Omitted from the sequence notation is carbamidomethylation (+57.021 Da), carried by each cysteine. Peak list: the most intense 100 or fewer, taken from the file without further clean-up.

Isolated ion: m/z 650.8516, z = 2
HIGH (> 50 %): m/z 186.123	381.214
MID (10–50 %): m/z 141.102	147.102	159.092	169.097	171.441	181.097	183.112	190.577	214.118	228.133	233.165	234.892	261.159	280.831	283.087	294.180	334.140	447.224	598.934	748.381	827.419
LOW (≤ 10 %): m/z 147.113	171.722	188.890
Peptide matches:
* NVFIGEFISFK - high
Molecular formula: C64H93N13O16 | Monoisotopic mass: 1299.6863 Da | Error: +1.8 ppm | Matched intensity: 60% | Bonds covered: 5 of 10 | From protein: Glutamate pyruvate transaminase (MMYC01_200025, A0A150ASR7) | Location: 269-279 | Protein's organism: Madurella mycetomatis | Specificity: one end was not made by the enzyme | Order not fixed by the main ion series: N1-V2, F3-I4, G5-I8
Peak identities: a2 (186.123); y3 (381.214); b2 (214.118); y7 (827.419); int FI-CO (233.165); int GEF (334.140); int FIGE (447.224); int FI (261.159); y2 (294.180); y1 (147.113)

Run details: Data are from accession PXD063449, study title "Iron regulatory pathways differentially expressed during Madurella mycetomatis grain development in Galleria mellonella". The biological source of the sample is Madurella mycetomatis. Sample conditions: strain: MM55; material: mycelia; treatment: iron limitation; time: 7 days; medium: iron-deplete yeast nitrogen base with glucose and glutamine, pH 6.5; extract: SDS lysate, FASP tryptic digest. Digestion was done with trypsin. Precursors were fragmented using HCD; instrument: Q Exactive.